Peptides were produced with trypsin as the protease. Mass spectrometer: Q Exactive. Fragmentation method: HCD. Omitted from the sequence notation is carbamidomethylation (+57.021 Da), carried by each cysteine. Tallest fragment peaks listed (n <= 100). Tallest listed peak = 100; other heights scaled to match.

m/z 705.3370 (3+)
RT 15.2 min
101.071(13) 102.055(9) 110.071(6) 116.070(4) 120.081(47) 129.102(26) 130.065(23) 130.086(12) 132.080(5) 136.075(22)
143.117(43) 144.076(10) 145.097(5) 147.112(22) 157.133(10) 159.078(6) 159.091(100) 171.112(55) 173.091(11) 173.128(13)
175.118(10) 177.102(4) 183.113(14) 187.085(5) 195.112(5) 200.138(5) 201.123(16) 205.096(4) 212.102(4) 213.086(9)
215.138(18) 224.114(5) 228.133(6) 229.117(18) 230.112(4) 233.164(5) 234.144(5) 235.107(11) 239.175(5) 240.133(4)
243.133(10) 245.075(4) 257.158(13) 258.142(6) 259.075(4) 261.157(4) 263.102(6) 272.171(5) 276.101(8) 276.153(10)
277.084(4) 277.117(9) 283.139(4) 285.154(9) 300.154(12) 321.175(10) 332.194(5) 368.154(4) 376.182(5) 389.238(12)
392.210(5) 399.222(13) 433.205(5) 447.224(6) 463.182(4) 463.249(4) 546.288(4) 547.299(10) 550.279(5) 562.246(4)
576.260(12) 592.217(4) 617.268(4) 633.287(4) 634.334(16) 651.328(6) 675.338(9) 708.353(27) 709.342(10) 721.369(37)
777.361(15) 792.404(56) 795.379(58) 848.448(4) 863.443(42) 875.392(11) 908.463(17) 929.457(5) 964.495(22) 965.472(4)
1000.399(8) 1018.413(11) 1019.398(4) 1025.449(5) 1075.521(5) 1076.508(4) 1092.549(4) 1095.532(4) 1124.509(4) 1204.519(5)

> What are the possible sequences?
VALDFEAEM[+15.9949]QTAASSSALEK
Chance of being right: 0.99

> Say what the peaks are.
[(792.404, "y8"), (171.112, "b2"), (120.081, "imm. F"), (143.117, "a2"), (863.443, "y9"), (721.369, "y7"), (129.102, "y1-H2O"), (147.112, "y1"), (964.495, "y10"), (634.334, "y6"), (101.071, "imm. Q"), (399.222, "b4"), (130.086, "y1-NH3"), (389.238, "y3"), (300.154, "int ALD"), (276.153, "y2"), (547.299, "y5"), (675.338, "b6"), (102.055, "imm. E"), (447.224, "int ALDF"), (258.142, "y2-H2O"), (376.182, "int LDF"), (1075.521, "y11-NH3"), (212.102, "int AAS-H2O"), (546.288, "b5"), (463.182, "int DFEA"), (230.112, "int AAS"), (1092.549, "y11")]

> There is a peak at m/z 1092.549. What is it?
The peak at m/z 1092.549 belongs to y11, i.e. the last 11 residues (QTAASSSALEK), charge 1+.

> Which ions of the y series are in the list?
y1, y2, y3, y5, y6, y7, y8, y9, y10 and y11.

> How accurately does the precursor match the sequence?
Calc. m/z 705.3368, error +0.3 ppm.

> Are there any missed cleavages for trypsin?
No missed sites.